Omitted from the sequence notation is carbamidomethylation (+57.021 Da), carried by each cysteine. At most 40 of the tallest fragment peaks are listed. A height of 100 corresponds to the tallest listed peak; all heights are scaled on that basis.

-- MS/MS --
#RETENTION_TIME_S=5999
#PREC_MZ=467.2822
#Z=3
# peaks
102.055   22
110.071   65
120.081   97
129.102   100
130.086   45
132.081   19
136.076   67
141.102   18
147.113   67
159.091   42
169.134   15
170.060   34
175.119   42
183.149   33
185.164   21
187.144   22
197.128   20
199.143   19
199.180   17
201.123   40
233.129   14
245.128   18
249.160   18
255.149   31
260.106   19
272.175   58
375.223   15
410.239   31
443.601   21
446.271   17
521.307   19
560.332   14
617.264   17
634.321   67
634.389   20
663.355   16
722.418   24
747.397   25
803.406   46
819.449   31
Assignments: y1 = 147.113 | y3++ = 197.128 | y4 = 521.307 | y5 = 634.389 | y1-H2O = 129.102 | y1-NH3 = 130.086 | a2 = 141.102 | imm E = 102.055 | imm F = 120.081
Top hit: PAIKEQVIQFVK
Estimated probability: 0.75

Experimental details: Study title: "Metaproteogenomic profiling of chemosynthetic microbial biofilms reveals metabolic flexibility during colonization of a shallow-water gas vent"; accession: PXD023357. Recorded for this sample: organism: microbial mat metagenome (Epsilon- and Gammaproteobacteria); material: filamentous microbial biofilm; setting: shallow-water marine gas vent, about 3 m depth; extract: total protein, Laemmli buffer and urea, in-gel trypsin digest; method: label-free nanoLC-MS/MS, C18, Q Exactive HF, data-dependent acquisition. enzyme=trypsin.